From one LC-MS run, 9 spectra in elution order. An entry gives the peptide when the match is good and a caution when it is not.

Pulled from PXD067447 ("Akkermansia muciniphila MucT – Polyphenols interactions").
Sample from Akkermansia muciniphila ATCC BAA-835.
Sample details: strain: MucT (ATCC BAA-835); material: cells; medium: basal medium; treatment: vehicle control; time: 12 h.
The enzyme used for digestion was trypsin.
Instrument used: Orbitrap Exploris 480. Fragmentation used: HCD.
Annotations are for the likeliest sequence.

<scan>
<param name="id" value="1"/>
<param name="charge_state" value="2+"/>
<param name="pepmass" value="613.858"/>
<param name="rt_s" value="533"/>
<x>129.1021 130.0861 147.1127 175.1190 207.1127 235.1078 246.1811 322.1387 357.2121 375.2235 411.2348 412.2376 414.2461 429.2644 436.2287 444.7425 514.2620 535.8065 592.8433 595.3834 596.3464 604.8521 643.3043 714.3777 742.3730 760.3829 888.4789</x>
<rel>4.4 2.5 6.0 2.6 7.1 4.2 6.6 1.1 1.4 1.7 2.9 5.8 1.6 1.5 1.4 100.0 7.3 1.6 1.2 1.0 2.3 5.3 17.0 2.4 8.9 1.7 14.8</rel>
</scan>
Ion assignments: 175.1190 y_1, 535.8065 y_9++, 604.8521 precursor-H2O++
Candidate sequences:
#1 RILNANDRVR (confidence 60%)

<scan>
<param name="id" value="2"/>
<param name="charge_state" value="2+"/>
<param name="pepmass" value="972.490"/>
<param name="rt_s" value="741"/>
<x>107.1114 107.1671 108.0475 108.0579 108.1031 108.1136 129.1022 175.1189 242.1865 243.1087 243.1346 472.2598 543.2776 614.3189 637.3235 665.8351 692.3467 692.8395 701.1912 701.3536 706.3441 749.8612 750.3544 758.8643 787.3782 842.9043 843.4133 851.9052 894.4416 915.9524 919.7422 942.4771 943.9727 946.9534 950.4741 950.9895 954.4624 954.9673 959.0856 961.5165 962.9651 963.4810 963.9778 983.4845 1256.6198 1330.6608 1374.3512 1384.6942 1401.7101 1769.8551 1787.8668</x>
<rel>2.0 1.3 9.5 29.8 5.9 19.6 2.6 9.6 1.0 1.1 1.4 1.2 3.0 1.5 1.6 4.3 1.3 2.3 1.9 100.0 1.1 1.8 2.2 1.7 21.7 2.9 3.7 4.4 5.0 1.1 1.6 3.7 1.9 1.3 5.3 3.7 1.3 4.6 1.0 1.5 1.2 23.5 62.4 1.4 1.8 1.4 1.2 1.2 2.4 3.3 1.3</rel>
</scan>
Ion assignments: 175.1189 y_1, 961.5165 y_10, 637.3235 y_13++, 1330.6608 y_14, 665.8351 y_14++, 1401.7101 y_15, 701.3536 y_15++, 758.8643 y_16++, 787.3782 y_17++, 851.9052 y_18++, 915.9524 y_19++, 242.1865 b_2, 543.2776 b_5, 614.3189 b_6, 983.4845 b_10, 1769.8551 b_19, 472.2598 y_4-NH3, 1256.6198 y_13-NH3, 1384.6942 y_15-NH3, 692.3467 y_15-H2O++, 692.8395 y_15-NH3++, 749.8612 y_16-H2O++, 750.3544 y_16-NH3++, 842.9043 y_18-H2O++, 963.4810 precursor-H2O++, 963.9778 precursor-NH3++, 843.4133 y_18-H2O++ 13C
Candidate sequences:
#1 LKEGDAGPNTGGMGAVASRR (confidence 90%)

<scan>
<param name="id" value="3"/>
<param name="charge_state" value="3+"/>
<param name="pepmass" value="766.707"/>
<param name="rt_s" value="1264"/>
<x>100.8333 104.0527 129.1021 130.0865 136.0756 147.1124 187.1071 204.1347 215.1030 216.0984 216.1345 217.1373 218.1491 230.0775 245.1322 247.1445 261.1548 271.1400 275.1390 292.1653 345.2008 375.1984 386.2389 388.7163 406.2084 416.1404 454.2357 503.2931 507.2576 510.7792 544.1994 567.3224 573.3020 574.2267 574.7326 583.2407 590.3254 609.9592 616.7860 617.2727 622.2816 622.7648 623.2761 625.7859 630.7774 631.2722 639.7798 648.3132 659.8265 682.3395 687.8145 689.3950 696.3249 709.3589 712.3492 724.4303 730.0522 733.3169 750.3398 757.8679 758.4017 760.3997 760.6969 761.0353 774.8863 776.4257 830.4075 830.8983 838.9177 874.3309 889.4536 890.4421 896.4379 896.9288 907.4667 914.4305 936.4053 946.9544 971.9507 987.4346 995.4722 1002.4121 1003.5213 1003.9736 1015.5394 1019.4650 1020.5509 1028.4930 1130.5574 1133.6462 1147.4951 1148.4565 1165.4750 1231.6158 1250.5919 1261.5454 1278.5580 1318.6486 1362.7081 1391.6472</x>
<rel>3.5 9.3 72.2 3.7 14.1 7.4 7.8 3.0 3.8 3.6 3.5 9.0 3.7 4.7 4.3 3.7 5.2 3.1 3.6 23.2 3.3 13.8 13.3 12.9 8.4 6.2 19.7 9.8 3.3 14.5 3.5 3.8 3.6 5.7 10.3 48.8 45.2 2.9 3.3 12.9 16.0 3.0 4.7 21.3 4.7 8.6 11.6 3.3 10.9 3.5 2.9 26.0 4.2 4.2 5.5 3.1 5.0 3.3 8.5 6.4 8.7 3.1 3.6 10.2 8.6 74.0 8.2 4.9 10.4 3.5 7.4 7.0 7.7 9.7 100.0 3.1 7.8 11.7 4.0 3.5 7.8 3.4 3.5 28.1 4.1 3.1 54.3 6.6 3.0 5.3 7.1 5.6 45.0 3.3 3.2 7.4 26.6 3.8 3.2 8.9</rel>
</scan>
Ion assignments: 147.1124 y_1, 204.1347 y_2, 261.1548 y_3, 375.1984 y_4, 503.2931 y_5, 590.3254 y_6, 689.3950 y_7, 345.2008 y_7++, 776.4257 y_8, 388.7163 y_8++, 907.4667 y_9, 454.2357 y_9++, 1020.5509 y_10, 510.7792 y_10++, 567.3224 y_11++, 1362.7081 y_13, 774.8863 y_15++, 838.9177 y_16++, 896.4379 y_17++, 946.9544 y_18++, 1003.9736 y_19++, 712.3492 y_20+++, 292.1653 b_2, 406.2084 b_3, 507.2576 b_4, 622.2816 b_5, 750.3398 b_6, 936.4053 b_8, 1165.4750 b_10, 583.2407 b_10++, 1278.5580 b_11, 639.7798 b_11++, 1391.6472 b_12, 696.3249 b_12++, 129.1021 y_1-H2O, 130.0865 y_1-NH3, 187.1071 y_2-NH3, 573.3020 y_6-NH3, 889.4536 y_9-H2O, 890.4421 y_9-NH3, 1003.5213 y_10-NH3, 830.4075 y_16-NH3++, 275.1390 b_2-NH3, 733.3169 b_6-NH3, 1148.4565 b_10-NH3, 574.7326 b_10-NH3++, 630.7774 b_11-H2O++, 631.2722 b_11-NH3++, 687.8145 b_12-NH3++, 760.6969 precursor-H2O+++, 761.0353 precursor-NH3+++, 216.0984 int NT, 216.1345 int SK, 217.1373 int IM-CO, 230.0775 int ND, 245.1322 int IM, 416.1404 int GEND, 104.0527 imm M, 136.0756 imm Y
Candidate sequences:
#1 YKNTDQGENDIIMSVSKNGGK (confidence 50%)
#2 YKNTDQGENDLIMSVSKNGGK (confidence 50%)

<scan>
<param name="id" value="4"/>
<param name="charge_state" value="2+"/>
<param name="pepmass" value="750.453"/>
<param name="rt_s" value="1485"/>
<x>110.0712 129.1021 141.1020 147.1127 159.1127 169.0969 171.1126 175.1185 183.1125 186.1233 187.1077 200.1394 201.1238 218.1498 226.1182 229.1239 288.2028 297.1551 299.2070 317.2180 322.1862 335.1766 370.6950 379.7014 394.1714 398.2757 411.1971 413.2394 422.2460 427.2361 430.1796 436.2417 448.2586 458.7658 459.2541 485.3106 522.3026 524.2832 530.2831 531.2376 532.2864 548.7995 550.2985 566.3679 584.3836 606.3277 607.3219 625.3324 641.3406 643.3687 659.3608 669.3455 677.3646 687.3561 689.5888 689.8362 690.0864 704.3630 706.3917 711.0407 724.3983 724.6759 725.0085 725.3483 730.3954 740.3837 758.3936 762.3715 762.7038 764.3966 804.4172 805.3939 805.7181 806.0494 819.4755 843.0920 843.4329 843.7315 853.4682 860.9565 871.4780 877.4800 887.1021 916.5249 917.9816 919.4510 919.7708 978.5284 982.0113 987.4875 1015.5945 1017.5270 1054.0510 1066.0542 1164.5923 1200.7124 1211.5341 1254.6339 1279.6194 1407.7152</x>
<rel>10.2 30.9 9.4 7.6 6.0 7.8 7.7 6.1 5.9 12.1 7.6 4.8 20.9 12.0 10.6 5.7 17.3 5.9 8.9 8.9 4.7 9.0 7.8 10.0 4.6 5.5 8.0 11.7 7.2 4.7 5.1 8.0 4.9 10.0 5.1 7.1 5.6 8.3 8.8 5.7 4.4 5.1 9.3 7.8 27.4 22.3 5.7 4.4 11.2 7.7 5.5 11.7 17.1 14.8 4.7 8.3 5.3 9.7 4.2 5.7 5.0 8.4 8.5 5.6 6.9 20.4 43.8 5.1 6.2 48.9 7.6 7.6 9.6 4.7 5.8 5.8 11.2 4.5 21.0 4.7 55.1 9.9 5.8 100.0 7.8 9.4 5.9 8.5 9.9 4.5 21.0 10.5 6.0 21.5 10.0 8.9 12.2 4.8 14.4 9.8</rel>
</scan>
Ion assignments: 175.1185 y_1, 819.4755 y_7, 916.5249 y_8, 458.7658 y_8++, 1015.5945 y_9, 1200.7124 y_11, 187.1077 b_2, 485.3106 b_5, 584.3836 b_6, 169.0969 b_2-H2O, 566.3679 b_6-H2O, 159.1127 a_2
Candidate sequences:
#1 SVIGKVPPGTIIYR (confidence 90%)
Apparently also in the isolation window: EVLAHHAIPAGANLTVKDGETISAGTMVAK/4 at m/z 751.15, with 147.1127 y_1, 218.1498 y_2, 317.2180 y_3, 413.2394 b_4, 448.2586 y_4, 550.2985 b_5, 606.3277 y_6, 677.3646 y_7, 687.3561 b_6, 758.3936 b_7, 764.3966 y_8, 871.4780 b_8, 877.4800 y_9, 978.5284 y_10, 1164.5923 y_12, 1279.6194 y_13, 1407.7152 y_14

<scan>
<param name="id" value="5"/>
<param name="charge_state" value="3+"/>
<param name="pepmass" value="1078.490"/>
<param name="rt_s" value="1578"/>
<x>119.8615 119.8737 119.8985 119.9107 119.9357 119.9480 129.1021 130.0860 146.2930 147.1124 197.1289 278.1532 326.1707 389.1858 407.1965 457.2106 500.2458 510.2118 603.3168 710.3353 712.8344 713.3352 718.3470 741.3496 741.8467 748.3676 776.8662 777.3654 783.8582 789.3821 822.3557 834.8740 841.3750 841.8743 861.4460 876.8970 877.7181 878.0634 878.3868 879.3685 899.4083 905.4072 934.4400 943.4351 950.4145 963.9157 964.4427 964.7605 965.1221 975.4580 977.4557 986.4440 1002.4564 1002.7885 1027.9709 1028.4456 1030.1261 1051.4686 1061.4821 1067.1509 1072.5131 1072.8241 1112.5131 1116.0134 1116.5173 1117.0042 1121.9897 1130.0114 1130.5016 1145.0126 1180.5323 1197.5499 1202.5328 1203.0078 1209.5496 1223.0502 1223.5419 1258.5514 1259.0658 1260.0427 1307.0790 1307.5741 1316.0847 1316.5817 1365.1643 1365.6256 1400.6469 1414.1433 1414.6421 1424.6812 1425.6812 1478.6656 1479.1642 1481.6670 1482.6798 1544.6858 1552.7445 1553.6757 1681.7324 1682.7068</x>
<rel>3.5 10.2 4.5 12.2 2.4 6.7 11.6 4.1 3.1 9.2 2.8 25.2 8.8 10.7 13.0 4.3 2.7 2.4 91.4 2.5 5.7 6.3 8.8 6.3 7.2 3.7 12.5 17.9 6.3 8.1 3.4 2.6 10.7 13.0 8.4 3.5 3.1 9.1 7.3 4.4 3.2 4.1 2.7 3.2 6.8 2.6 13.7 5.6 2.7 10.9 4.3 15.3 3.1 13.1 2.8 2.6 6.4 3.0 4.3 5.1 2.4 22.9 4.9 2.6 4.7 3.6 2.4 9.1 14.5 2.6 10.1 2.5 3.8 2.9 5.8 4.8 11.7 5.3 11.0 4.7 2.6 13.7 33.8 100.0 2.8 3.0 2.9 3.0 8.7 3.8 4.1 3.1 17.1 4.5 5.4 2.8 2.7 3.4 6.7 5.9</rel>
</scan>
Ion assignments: 147.1124 y_1, 278.1532 y_2, 407.1965 y_3, 603.3168 y_5, 718.3470 y_6, 789.3821 y_7, 975.4580 y_8, 1112.5131 y_9, 1424.6812 y_12, 712.8344 y_12++, 1481.6670 y_13, 741.3496 y_13++, 1552.7445 y_14, 776.8662 y_14++, 1002.4564 y_26+++, 500.2458 b_4, 748.3676 b_6, 861.4460 b_7, 964.4427 b_8, 1051.4686 b_9, 1180.5323 b_10, 783.8582 b_13++, 1681.7324 b_14, 841.3750 b_14++, 876.8970 b_15++, 905.4072 b_16++, 1061.4821 b_19++, 1130.0114 b_20++, 1223.0502 b_21++, 1258.5514 b_22++, 1316.0847 b_23++, 1414.1433 b_25++, 1478.6656 b_26++, 129.1021 y_1-H2O, 130.0860 y_1-NH3, 389.1858 y_3-H2O, 1209.5496 y_10-NH3, 710.3353 b_12-H2O++, 1307.0790 b_23-H2O++, 1307.5741 b_23-NH3++, 1072.8241 precursor-NH3+++, 197.1289 int PV, 326.1707 int PVE, 457.2106 int PVEM, 510.2118 int HWAD, 713.3352 y_12++ 13C, 741.8467 y_13++ 13C, 777.3654 y_14++ 13C, 841.8743 b_14++ 13C, 1223.5419 b_21++ 13C, 1316.5817 b_23++ 13C, 1414.6421 b_25++ 13C, 1425.6812 y_12 13C, 1482.6798 y_13 13C
Candidate sequences:
#1 VEDRTFICSEKEEDAGPTNHWADPVEMK (confidence 99%)

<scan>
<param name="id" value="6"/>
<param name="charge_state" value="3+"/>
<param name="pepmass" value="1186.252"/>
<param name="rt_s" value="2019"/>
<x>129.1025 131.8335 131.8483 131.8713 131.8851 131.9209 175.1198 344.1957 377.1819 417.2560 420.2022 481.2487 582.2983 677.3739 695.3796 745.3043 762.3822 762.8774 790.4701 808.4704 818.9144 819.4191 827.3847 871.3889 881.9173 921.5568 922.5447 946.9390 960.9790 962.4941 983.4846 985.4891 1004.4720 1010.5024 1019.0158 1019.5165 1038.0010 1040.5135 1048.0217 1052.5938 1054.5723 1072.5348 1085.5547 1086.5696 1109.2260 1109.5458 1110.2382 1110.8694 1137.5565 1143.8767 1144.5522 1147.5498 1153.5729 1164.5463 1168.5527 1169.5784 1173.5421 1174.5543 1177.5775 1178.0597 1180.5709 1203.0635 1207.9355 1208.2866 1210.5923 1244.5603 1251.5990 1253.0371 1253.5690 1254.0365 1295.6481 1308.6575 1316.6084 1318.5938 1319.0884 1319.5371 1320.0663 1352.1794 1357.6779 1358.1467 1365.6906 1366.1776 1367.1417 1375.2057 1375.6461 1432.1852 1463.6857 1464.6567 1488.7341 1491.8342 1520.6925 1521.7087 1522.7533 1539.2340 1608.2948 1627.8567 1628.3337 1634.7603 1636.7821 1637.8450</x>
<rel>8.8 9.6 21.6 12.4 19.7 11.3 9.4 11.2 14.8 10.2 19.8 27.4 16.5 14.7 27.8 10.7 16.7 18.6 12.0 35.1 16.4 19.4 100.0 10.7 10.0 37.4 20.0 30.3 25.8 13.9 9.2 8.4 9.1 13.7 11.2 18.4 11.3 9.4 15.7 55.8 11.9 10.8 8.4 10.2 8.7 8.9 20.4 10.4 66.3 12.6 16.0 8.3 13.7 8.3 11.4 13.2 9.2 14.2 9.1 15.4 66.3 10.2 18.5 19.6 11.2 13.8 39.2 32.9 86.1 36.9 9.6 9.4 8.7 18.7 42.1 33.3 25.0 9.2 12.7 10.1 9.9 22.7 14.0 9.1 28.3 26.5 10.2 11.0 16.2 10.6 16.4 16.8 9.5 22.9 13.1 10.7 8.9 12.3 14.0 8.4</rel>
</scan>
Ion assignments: 175.1198 y_1, 420.2022 y_4, 827.3847 y_7, 983.4846 y_9, 1040.5135 y_10, 1137.5565 y_11, 1251.5990 y_12, 1463.6857 y_14, 1520.6925 y_15, 1634.7603 y_16, 881.9173 y_17++, 1318.5938 y_24++, 344.1957 b_3, 481.2487 b_4, 582.2983 b_5, 695.3796 b_6, 808.4704 b_7, 921.5568 b_8, 1052.5938 b_9, 1019.0158 b_17++, 1153.5729 b_20++, 1210.5923 b_21++, 1365.6906 b_25++, 1244.5603 y_23-NH3++, 677.3739 b_6-H2O, 790.4701 b_7-H2O, 1010.5024 b_17-NH3++, 1144.5522 b_20-H2O++, 1180.5709 precursor-NH3+++, 1019.5165 b_17++ 13C, 1319.0884 y_24++ 13C, 1521.7087 y_15 13C
Candidate sequences:
#1 KSQHTLIIMPTWNDEKNGPDNPGGVPFYGMGR (confidence 90%)

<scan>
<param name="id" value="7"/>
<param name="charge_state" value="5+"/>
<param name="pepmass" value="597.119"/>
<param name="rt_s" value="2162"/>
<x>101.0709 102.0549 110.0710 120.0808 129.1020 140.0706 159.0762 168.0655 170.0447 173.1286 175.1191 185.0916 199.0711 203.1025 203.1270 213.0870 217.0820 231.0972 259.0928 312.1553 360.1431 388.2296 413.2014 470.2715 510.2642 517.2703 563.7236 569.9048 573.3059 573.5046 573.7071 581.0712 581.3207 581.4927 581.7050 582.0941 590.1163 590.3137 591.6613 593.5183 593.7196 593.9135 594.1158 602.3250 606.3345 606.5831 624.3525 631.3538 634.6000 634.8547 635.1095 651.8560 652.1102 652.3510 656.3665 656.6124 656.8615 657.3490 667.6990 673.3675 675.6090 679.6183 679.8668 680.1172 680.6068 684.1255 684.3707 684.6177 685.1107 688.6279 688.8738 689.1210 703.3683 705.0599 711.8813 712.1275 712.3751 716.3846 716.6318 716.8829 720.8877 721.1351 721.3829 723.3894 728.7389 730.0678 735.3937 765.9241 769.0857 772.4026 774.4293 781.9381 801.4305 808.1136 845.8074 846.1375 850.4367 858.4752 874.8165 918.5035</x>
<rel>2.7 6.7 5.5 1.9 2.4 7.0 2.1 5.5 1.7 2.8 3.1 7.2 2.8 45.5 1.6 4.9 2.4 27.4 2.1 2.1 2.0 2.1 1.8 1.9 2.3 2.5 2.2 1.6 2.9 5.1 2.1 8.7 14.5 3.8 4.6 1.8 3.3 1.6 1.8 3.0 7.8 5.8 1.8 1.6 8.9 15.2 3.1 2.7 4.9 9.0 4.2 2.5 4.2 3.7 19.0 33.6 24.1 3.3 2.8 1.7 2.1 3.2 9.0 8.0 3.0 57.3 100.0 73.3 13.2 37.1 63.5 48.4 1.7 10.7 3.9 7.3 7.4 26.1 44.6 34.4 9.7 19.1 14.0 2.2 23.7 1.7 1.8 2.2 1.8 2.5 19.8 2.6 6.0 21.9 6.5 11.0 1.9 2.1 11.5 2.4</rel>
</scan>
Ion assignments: 175.1191 y_1, 388.2296 y_3, 517.2703 y_4, 850.4367 y_6, 688.8738 y_10++, 801.4305 y_12++, 624.3525 y_14+++, 705.0599 y_16+++, 728.7389 y_17+++, 774.4293 y_18+++, 808.1136 y_19+++, 845.8074 y_20+++, 874.8165 y_21+++, 231.0972 b_2, 360.1431 b_3, 679.8668 y_10-H2O++, 213.0870 b_2-H2O, 203.1025 a_2, 593.5183 precursor-H2O^5, 593.7196 precursor-NH3^5, 470.2715 int AIER, 101.0709 imm Q, 102.0549 imm E, 110.0710 imm H, 120.0808 imm F, 846.1375 y_20+++ 13C
Candidate sequences:
#1 TEESLTHAIERIPQLRKEFWENVR (confidence 99%)

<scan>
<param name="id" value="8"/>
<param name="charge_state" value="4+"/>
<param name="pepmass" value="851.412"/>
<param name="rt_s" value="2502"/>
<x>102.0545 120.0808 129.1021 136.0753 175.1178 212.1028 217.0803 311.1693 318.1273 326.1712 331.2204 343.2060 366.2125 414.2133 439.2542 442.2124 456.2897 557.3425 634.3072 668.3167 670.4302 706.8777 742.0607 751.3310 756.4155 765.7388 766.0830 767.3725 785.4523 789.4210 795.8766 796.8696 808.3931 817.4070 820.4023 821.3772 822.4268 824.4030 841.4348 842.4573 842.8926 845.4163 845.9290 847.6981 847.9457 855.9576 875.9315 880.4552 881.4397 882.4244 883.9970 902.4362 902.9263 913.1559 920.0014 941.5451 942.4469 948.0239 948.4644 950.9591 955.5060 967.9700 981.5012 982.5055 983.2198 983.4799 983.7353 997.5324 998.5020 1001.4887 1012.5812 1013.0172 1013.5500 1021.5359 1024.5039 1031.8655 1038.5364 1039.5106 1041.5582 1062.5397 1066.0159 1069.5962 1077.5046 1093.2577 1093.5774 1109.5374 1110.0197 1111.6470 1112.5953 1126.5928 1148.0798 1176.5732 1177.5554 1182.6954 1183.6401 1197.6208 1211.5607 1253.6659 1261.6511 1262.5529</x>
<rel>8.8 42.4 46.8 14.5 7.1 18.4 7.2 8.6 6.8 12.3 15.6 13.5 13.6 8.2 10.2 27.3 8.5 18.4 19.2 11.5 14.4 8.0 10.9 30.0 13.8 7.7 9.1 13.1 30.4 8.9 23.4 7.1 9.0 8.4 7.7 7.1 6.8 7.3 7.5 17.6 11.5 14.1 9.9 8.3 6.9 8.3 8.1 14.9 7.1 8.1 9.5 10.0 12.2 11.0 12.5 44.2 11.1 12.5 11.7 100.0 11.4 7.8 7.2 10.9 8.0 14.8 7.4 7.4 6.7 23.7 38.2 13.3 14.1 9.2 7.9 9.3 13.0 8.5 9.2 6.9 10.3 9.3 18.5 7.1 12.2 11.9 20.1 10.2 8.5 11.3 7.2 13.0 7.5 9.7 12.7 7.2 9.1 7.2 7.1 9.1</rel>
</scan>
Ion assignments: 817.4070 y_7, 948.4644 y_8, 1077.5046 y_9, 1176.5732 y_10, 795.8766 y_14++, 845.4163 y_15++, 902.4362 y_16++, 950.9591 y_17++, 634.3072 y_17+++, 1001.4887 y_18++, 1066.0159 y_19++, 1109.5374 y_20++, 1211.5607 y_22++, 311.1693 b_4, 442.2124 b_5, 767.3725 b_8, 880.4552 b_9, 981.5012 b_10, 1038.5364 b_11, 942.4469 y_17-NH3++, 129.1021 a_2, 212.1028 int GPG, 326.1712 int PVE, 439.2542 int PVEI, 102.0545 imm E, 120.0808 imm F
Candidate sequences:
#1 VGPGMPVEITGFSETPNVGDELVEMENERAAK (confidence 99%)
Apparently also in the isolation window: KAITEALDAKLEEVQAQADKAAVAGVDLTLPAR/4 at m/z 852.22, with 175.1178 y_1, 557.3425 y_5, 670.4302 y_6, 785.4523 y_7, 941.5451 y_9, 1012.5812 y_10, 1111.6470 y_11

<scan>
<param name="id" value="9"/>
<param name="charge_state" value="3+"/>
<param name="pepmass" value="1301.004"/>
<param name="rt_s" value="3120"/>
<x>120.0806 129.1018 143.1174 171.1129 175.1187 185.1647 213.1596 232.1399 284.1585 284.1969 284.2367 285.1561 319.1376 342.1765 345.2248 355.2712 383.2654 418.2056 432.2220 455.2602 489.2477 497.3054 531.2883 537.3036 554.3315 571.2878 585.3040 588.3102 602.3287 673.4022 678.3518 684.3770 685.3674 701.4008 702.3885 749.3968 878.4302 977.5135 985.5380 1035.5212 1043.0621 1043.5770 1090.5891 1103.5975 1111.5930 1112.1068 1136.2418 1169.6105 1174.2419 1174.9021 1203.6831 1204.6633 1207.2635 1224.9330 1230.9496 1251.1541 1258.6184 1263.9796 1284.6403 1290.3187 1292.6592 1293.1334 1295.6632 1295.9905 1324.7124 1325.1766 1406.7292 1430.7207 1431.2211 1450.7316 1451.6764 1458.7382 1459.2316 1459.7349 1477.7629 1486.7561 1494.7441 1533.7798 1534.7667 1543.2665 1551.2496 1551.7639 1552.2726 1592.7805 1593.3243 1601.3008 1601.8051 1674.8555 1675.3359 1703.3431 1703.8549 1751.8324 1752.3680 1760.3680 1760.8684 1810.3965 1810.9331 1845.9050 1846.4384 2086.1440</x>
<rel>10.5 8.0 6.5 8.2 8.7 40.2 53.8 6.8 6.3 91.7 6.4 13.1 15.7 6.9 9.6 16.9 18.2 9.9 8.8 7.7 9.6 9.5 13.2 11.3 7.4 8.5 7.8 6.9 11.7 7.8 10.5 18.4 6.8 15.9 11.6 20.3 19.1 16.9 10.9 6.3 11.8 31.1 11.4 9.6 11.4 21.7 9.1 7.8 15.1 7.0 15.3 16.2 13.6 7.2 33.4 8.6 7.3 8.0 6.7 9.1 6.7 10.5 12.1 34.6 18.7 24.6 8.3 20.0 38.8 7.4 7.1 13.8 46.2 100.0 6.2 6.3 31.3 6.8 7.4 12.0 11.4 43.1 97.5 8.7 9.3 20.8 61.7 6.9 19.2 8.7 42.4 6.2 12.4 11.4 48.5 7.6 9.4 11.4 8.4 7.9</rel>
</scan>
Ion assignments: 175.1187 y_1, 232.1399 y_2, 345.2248 y_3, 531.2883 y_5, 678.3518 y_6, 749.3968 y_7, 878.4302 y_8, 977.5135 y_9, 489.2477 y_9++, 1090.5891 y_10, 1203.6831 y_11, 602.3287 y_11++, 1533.7798 y_15, 1043.0621 y_20++, 1111.5930 y_21++, 1458.7382 y_27++, 1551.2496 y_29++, 213.1596 b_2, 284.1969 b_3, 383.2654 b_4, 497.3054 b_5, 554.3315 b_6, 701.4008 b_7, 985.5380 b_10, 1459.7349 y_14-NH3, 537.3036 b_6-NH3, 684.3770 b_7-NH3, 185.1647 a_2, 355.2712 a_4, 673.4022 a_7, 285.1561 int AVN, 319.1376 int NGF, 342.1765 int AVNG, 418.2056 int VNGF, 432.2220 int FVNA, 120.0806 imm F, 1459.2316 y_27++ 13C
Candidate sequences:
#1 IVAVNGFVNAGPDFYDHPKVLNGASDLLVEAFGEIGR (confidence 99%)